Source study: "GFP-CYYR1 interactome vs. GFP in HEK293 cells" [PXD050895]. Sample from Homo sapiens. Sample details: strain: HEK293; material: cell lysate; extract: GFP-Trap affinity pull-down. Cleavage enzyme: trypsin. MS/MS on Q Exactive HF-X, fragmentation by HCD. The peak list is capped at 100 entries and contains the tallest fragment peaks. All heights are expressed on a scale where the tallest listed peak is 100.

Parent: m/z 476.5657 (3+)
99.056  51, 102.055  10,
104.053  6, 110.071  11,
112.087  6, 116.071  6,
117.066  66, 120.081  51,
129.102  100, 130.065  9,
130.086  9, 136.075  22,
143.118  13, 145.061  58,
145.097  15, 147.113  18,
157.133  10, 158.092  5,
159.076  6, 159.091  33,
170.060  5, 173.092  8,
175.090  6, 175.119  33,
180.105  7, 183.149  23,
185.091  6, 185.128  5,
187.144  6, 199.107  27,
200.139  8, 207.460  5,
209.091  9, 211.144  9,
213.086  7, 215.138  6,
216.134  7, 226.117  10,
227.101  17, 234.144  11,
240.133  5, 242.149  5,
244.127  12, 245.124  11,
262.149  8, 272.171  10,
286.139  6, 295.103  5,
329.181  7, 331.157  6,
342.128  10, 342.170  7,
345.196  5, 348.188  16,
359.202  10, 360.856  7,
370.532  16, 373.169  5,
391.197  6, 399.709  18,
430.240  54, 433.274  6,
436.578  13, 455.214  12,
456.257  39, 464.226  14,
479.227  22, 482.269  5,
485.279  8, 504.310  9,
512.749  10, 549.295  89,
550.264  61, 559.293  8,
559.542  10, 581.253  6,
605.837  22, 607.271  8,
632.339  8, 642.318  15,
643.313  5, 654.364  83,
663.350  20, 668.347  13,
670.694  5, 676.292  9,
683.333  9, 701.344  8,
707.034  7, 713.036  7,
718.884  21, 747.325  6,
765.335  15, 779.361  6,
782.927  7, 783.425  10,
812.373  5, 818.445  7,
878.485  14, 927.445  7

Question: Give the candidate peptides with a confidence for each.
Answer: DKFTDSAIAMNSK
Confidence in the match: 99%

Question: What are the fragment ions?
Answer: 147.113 = y_1, 234.144 = y_2, 348.188 = y_3, 479.227 = y_4, 550.264 = y_5, 663.350 = y_6, 244.127 = b_2, 391.197 = b_3, 607.271 = b_5, 765.335 = b_7, 129.102 = y_1-H2O, 130.086 = y_1-NH3, 331.157 = y_3-NH3, 226.117 = b_2-H2O, 227.101 = b_2-NH3, 676.292 = b_6-H2O, 747.325 = b_7-H2O, 216.134 = a_2, 104.053 = immonium M, 120.081 = immonium F

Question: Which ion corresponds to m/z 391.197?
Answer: Assignment for m/z 391.197: b_3, i.e. the first 3 residues (DKF), charge 1+.

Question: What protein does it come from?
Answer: Ataxin-2-like protein (ATXN2L, Q8WWM7), residues 206 to 218.

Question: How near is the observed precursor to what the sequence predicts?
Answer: With a calculated m/z of 476.5660, the error comes to -0.7 ppm.

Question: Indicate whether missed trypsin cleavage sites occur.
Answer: Yes, 1; the enzyme did not cut after K2.